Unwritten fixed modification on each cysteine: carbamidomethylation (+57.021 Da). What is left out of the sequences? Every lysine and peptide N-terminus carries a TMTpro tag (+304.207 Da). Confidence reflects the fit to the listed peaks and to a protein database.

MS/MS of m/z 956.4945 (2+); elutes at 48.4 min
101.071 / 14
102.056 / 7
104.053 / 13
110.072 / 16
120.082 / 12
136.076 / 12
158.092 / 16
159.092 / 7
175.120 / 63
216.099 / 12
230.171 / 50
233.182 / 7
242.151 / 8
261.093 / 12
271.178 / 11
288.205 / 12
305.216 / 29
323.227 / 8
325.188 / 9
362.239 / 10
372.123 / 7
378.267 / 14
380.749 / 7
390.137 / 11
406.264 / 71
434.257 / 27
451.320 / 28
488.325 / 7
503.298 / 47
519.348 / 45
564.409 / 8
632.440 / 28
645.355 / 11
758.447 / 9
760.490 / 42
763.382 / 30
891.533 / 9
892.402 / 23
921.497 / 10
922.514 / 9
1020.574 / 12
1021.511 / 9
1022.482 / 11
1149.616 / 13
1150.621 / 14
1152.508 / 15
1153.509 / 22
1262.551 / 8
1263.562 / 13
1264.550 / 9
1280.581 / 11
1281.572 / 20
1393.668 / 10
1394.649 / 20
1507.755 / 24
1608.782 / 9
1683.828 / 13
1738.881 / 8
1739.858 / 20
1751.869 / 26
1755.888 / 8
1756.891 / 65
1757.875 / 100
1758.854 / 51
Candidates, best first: {"TLLQMEEMESQIR": "strong"}
Chemical formula: C74[13C]7H139N19[15N]2O27S2; Monoisotopic mass: 1910.9766 Da; Error: -1.1 ppm; Intensity explained: 43%; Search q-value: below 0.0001; From protein: Plexin-D1 (Plxnd1, Q3UH93); Order taken from the database: M8-E9, S10-Q11
Peak assignments:
175.120,y1
288.205,y2
503.298,y4
763.382,y6
1152.508,y9
1280.581,y10
1393.668,y11
406.264,b1
519.348,b2
632.440,b3
760.490,b4
891.533,b5
1020.574,b6
1149.616,b7
158.092,y1-NH3
271.178,y2-NH3
1262.551,y10-H2O
378.267,a1
372.123,int(MEE-H2O)
390.137,int(MEE)
101.071,imm Q
102.056,imm E
104.053,imm M
305.216,tag ion
1150.621,b7 iso1

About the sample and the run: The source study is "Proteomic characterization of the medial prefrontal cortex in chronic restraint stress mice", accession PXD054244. The sample was sourced from Mus musculus. Sample details: material: medial prefrontal cortex. Digestion protease: trypsin. Instrument = Orbitrap Fusion Lumos.